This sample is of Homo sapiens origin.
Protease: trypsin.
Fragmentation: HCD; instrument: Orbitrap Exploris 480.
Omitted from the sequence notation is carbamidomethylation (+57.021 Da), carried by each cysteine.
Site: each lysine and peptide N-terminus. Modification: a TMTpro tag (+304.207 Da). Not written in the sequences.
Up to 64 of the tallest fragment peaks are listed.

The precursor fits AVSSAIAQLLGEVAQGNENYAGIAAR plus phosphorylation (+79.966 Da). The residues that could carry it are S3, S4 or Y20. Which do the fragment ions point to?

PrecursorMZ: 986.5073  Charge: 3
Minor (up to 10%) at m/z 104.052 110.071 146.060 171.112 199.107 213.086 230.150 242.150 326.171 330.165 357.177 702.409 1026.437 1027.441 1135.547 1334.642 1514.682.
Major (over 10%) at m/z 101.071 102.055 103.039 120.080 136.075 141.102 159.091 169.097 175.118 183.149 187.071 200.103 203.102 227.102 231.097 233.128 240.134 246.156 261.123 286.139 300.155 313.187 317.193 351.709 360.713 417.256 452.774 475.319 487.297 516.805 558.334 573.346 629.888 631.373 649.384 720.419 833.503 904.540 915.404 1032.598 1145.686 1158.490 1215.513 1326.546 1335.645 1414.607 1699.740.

Y20 bears the modification, and the peptide is AVSSAIAQLLGEVAQGNENY(ph)AGIAAR. Localization to Y20 is in line with b5 at 720.419, b6 at 833.503 and y11 at 1215.513; localization to S4 is not. What is seen for b5 at 720.419, b6 at 833.503 and y11 at 1215.513 fits Y20 and does not fit S3.

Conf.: 99%
Fragment ions: 101.071 [imm Q], 102.055 [imm E], 136.075 [imm Y], 171.112 [internal-LG], 175.118 [y1], 187.071 [internal-GE], 200.103 [internal-AQ], 242.150 [internal-QL], 246.156 [y2], 286.139 [internal-GEV], 300.155 [internal-LGE], 313.187 [internal-IAQ], 317.193 [y3], 357.177 [internal-GEVA], 475.319 [b2], 487.297 [y5], 558.334 [y6], 631.373 [b4-H2O], 649.384 [b4], 702.409 [b5-H2O], 720.419 [b5], 833.503 [b6], 904.540 [b7], 915.404 [y8], 1026.437 [y9-H2O], 1027.441 [y9-H2O 13C], 1032.598 [b8], 1145.686 [b9], 1158.490 [y10], 1215.513 [y11], 1326.546 [y12-NH3], 1414.607 [y13], 1699.740 [y16]